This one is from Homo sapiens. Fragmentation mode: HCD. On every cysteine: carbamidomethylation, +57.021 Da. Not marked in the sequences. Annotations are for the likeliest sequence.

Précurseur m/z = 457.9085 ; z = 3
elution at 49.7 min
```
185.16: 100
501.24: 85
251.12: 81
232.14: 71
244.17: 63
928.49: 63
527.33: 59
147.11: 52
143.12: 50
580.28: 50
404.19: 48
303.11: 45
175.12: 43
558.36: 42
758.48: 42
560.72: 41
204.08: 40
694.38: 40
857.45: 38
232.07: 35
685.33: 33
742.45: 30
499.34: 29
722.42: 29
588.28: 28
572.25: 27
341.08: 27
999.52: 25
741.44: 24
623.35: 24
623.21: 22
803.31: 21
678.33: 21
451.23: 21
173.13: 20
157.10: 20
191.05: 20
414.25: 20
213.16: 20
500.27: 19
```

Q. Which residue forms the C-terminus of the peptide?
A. Lysine, written K.

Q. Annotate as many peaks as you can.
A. 147.11 y1 +K; 244.17 y2 +P; 623.35 y5 +HEL; 694.38 y6 +A; 857.45 y7 +Y; 928.49 y8 +A; 999.52 y9 +A; 500.27 y9^2; 580.28 y10^2 +C; 213.16 b2 +IV; 185.16 a2; 303.11 CAA internal; 451.23 AHEL internal

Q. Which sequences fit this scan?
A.
1. IVCAAYAHELPK, 99%

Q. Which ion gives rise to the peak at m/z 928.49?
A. Ion: y8. m/z: 928.49. Corresponds to the last 8 residues (AYAHELPK), charge 1+.

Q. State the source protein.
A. Large ribosomal subunit protein uL18 (RPL5, P46777), residues 74 to 85.

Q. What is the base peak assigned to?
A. Peak m/z 185.16 -> a2: the first 2 residues (IV), charge 1+, minus CO.